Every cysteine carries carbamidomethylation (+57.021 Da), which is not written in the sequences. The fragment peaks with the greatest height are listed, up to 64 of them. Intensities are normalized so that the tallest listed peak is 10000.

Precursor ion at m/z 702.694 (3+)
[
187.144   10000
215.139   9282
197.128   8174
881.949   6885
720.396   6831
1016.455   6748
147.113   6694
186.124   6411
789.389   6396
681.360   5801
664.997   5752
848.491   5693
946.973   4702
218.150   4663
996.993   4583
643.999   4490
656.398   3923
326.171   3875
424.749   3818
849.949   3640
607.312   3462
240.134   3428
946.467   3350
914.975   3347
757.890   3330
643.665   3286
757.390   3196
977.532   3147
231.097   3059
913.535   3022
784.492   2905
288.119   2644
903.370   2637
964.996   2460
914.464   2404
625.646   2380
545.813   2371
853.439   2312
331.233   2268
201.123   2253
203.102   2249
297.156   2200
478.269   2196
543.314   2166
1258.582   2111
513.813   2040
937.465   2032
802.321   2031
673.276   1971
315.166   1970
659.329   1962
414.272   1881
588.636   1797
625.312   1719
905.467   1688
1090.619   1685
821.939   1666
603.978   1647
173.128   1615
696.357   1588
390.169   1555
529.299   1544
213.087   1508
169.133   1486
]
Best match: ITEGKGEEGDIEKLEM[+15.9949]LAK, 0.99
Theoretical neutral mass: 2105.0562 Da | Intensity explained: 83% | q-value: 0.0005 | From protein: NADH dehydrogenase (Quinone) (Cthe_0341, A3DCA0) | Position in protein: 474-492 | Organism: Acetivibrio thermocellus | Precursor neutral mass: 2105.060 Da
Peak identities:
* 187.14 = a2
* 215.14 = b2
* 197.13 = b2-H2O
* 881.95 = y16^2+
* 720.40 = y6
* 1016.46 = b10
* 147.11 = y1
* 186.12 = GK internal
* 789.39 = y14^2+
* 681.36 = precursor-CH4SO^3+
* 665.00 = y18^3+
* 848.49 = y7
* 946.97 = y17^2+ 13C
* 218.15 = y2
* 996.99 = y18^2+
* 656.40 = y6-CH4SO
* 326.17 = b3-H2O
* 424.75 = y7^2+
* 849.95 = y16-CH4SO^2+
* 607.31 = y5
* 946.47 = y17^2+
* 757.89 = y14-CH4SO^2+ 13C
* 757.39 = y14-CH4SO^2+
* 977.53 = y8
* 231.10 = TE internal
* 913.54 = y8-CH4SO
* 784.49 = y7-CH4SO
* 288.12 = TEG internal
* 965.00 = y18-CH4SO^2+
* 914.46 = y17-CH4SO^2+
* 545.81 = y9^2+
* 853.44 = y15^2+
* 331.23 = y3
* 201.12 = y2-NH3
* 203.10 = TE-CO internal
* 297.16 = EGK-H2O internal
* 478.27 = y4
* 543.31 = y5-CH4SO
* 1258.58 = b12
* 513.81 = y9-CH4SO^2+
* 937.47 = y17-H2O^2+
* 315.17 = EGK internal
* 414.27 = y4-CH4SO
* 1090.62 = y9
* 696.36 = y12^2+
* 390.17 = LEM[+15.9949] internal
* 529.30 = b5
* 213.09 = TE-H2O internal

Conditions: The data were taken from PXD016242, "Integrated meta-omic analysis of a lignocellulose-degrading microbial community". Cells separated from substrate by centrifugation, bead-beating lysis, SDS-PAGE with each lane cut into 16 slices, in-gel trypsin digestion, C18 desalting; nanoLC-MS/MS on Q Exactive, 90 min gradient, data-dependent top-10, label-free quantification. Sample details: organism: SEM1b microbial consortium (Ruminiclostridium thermocellum, Coprothermobacter proteolyticus, Methanothermobacter thermautotrophicus and others); material: cells from culture; medium: spruce cellulose medium; time: 13 h. Proteins were proteolysed with trypsin. Acquisition details: instrument Q Exactive, fragmentation HCD.